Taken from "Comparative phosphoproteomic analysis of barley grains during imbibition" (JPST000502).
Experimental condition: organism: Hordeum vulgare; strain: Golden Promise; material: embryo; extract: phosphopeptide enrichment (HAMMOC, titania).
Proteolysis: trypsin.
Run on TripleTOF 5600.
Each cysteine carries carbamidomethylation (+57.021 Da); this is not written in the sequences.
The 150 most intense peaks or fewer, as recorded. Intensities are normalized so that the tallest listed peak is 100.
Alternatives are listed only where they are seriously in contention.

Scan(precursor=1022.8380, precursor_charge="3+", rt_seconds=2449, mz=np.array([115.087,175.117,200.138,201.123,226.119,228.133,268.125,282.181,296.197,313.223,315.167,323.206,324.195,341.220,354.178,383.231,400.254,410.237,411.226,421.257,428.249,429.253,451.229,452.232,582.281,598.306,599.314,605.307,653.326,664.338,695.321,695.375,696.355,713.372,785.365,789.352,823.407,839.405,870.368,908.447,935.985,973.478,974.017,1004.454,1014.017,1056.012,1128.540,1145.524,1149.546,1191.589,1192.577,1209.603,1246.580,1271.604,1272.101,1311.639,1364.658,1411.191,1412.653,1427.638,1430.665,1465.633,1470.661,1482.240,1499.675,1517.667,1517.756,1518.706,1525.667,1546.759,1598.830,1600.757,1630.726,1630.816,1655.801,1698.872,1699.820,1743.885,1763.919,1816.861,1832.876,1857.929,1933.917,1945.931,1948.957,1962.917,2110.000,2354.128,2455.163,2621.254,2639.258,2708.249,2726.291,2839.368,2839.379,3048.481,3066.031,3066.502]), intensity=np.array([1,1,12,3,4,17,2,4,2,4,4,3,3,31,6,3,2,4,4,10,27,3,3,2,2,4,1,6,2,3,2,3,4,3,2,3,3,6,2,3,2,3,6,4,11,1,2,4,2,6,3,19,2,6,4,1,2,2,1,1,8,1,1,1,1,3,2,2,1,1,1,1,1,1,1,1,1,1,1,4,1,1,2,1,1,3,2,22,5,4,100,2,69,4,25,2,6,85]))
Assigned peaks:
| m/z | ion |
|---|---|
| 175.12 | y1 +R |
| 421.26 | y3 +FV |
| 664.34 | y6 +GAD |
| 1209.60 | y10 |
| 605.31 | y10++ |
| 1600.76 | y13 +LYD |
| 908.45 | y15++ +NT |
| 1962.92 | y16 +F |
| 2110.00 | y17 +F |
| 2354.13 | y19 +PF |
| 2455.16 | y20 +T |
| 1271.60 | y21++ +S |
| 2639.26 | y22 +P |
| 2726.29 | y23 +S |
| 2839.37 | y24 +L |
| 228.13 | b2 +NL |
| 341.22 | b3 +L |
| 428.25 | b4 +S |
| 713.37 | b7 +PST |
| 1857.93 | b16 |
| 1191.59 | y10-H2O |
| 1192.58 | y10-NH3 |
| 1470.66 | y12-NH3 |
| 1945.93 | y16-NH3 |
| 2621.25 | y22-H2O |
| 1311.64 | y22-NH3++ |
| 2708.25 | y23-H2O |
| 1411.19 | y24-H2O++ |
| 323.21 | b3-H2O |
| 324.20 | b3-NH3 |
| 410.24 | b4-H2O |
| 411.23 | b4-NH3 |
| 695.38 | b7-H2O |
| 696.36 | b7-NH3 |
| 1128.54 | b19-H2O++ |
| 200.14 | a2 |
| 313.22 | a3 |
| 400.25 | a4 |
| 3066.50 | p |
| 201.12 | int(LS) |
| 429.25 | b4 iso1 |
| 1272.10 | y21++ iso1 |
Proposed sequence: NLLSPSTPFFFNTLYDPYREGADFVR [near certain]
PTMs: none; Elemental formula: C144H204N34O41; Mass error: -0.0 ppm; Intensity explained: 75%; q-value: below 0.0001